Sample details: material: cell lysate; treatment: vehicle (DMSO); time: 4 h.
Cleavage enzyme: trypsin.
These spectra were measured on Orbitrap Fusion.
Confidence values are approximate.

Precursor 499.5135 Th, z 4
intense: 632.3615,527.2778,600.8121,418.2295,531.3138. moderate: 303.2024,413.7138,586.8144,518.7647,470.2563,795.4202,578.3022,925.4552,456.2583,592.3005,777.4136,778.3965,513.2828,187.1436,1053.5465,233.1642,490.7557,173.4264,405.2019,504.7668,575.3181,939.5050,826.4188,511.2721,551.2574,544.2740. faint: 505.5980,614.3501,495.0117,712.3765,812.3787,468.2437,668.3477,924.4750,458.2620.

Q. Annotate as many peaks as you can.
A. 303.2024 (y3 +GVK) | 418.2295 (y4 +D) | 531.3138 (y5 +I) | 632.3615 (y6 +T) | 795.4202 (y7 +Y) | 575.3181 (b5) | 712.3765 (b6 +H) | 826.4188 (b7 +N) | 413.7138 (b7^2) | 939.5050 (b8 +I) | 470.2563 (b8^2) | 1053.5465 (b9 +N) | 527.2778 (b9^2) | 600.8121 (b10^2 +F) | 614.3501 (y6-H2O) | 777.4136 (y7-H2O) | 778.3965 (y7-NH3) | 924.4750 (y8-H2O) | 405.2019 (b7-NH3^2) | 518.7647 (b9-NH3^2) | 592.3005 (b10-NH3^2) | 495.0117 (precursor-H2O^4)

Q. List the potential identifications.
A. KFIADHNINFYTIDGVK [0.99]

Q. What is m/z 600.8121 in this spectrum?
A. That peak, m/z 600.8121, is b10^2: the first 10 residues (KFIADHNINF), charge 2+.